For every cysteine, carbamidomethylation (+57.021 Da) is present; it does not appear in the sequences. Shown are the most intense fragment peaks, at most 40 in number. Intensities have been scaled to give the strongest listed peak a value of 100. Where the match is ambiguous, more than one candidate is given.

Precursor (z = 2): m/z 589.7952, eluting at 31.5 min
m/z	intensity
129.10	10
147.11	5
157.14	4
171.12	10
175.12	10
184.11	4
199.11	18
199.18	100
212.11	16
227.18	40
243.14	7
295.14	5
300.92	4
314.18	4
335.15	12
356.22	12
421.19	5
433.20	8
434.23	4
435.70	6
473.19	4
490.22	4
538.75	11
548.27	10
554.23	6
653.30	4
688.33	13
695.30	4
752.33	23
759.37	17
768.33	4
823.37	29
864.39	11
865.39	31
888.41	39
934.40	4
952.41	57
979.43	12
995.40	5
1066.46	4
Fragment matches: 175.12 = y1 +R | 335.15 = y2 +C | 434.23 = y3 +V | 548.27 = y4 +N | 695.30 = y5 +M[Oxidation] | 752.33 = y6 +G | 823.37 = y7 +A | 952.41 = y8 +E | 227.18 = b2 +LI | 356.22 = b3 +E | 688.33 = y6-CH4SO | 759.37 = y7-CH4SO | 888.41 = y8-CH4SO | 934.40 = y8-H2O | 199.18 = a2 | 243.14 = internal IE | 314.18 = internal IEA
ID: LIEAGM[Oxidation]NVCR (high, 98%)
Bond coverage: 8 of 9
From protein: Pyruvate kinase (pyk, A0AAW9JYQ7)
Location: 23-32
Protein's organism: Carnobacterium maltaromaticum
Residues the ladder does not order: none

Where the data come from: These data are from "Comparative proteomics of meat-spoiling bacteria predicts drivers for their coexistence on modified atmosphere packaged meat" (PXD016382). Conditions of this sample: material: bacterial cells; medium: meat simulation medium; time: exponential growth phase. Peptides were produced with trypsin as the protease. How were the spectra acquired? On Q Exactive HF-X, using HCD.